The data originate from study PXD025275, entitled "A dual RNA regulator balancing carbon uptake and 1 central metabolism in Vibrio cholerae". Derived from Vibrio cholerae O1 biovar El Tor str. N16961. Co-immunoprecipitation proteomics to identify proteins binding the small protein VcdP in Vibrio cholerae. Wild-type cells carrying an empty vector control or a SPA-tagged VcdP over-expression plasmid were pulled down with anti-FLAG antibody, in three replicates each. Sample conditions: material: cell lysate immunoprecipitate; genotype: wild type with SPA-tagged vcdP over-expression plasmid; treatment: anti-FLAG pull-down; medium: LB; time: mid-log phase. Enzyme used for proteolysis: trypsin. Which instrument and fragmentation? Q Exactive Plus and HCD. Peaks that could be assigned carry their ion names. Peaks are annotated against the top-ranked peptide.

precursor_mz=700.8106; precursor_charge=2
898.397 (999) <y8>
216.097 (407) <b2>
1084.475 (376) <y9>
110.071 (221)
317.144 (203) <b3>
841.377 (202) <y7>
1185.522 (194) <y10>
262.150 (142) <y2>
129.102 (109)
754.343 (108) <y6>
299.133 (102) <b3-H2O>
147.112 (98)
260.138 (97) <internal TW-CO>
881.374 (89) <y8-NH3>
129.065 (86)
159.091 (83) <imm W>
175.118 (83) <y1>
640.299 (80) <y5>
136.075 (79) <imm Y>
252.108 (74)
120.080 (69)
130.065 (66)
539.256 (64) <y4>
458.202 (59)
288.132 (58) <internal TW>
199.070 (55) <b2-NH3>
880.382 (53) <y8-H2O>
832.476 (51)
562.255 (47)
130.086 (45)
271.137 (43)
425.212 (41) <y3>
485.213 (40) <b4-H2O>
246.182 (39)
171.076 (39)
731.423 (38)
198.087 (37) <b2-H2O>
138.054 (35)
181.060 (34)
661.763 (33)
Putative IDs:
1) TNTWGSNTNYSR - 99%
Formula: C58H85N19O22
Calculated monoisotopic mass: 1399.6117 Da
Matched intensity: 75%
Cleavages seen: 10 of 11
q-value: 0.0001
From protein: Hydrolase (VC_2041, Q9KQF7)
Protein positions: 468-479
Organism: Vibrio cholerae
Observed mass: 1399.607 Da